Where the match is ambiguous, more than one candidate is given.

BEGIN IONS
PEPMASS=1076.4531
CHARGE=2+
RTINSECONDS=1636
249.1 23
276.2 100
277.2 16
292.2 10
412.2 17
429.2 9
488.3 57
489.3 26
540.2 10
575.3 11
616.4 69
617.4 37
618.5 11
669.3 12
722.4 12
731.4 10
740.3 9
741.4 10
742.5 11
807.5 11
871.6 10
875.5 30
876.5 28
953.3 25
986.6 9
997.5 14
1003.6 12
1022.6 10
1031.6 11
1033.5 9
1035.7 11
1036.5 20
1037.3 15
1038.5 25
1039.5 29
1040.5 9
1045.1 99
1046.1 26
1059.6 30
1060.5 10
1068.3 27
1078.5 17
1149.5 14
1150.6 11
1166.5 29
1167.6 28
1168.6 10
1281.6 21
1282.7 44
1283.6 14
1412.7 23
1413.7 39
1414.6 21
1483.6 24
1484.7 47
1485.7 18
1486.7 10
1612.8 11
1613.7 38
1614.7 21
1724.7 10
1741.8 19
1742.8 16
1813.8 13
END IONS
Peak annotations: 276.2 y2, 488.3 y4, 616.4 y5, 731.4 y6, 875.5 y8, 1038.5 y9, 1166.5 y10, 1281.6 y11, 1412.7 y12, 1483.6 y13, 742.5 y13^2, 1612.8 y14, 249.1 b2, 412.2 b3, 540.2 b4, 669.3 b5, 740.3 b6, 1149.5 y10-NH3, 722.4 b6-H2O, 489.3 y4 13C, 1150.6 y10-NH3 13C
Ranking:
1) M[Oxidation]TYQEAMDQYGSDKPDTR	very high
Modifications: oxidation on M1; Molecular formula: C88H134N24O35S2; Explained intensity: 38%; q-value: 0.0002; Residues whose order the peaks leave open: M1-T2, G11-S12, P15-D16, T17-R18

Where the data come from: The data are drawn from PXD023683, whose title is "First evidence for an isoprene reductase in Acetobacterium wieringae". Experimental condition: organism: enrichment culture (Acetobacterium wieringae and Comamonas sp.); material: cells; medium: H2/bicarbonate minimal medium; treatment: no isoprene; time: 10 days. The protease used was trypsin. Fragment spectra were generated by HCD and measured on Orbitrap Fusion Lumos. Fragment tolerance: 0.5 m/z.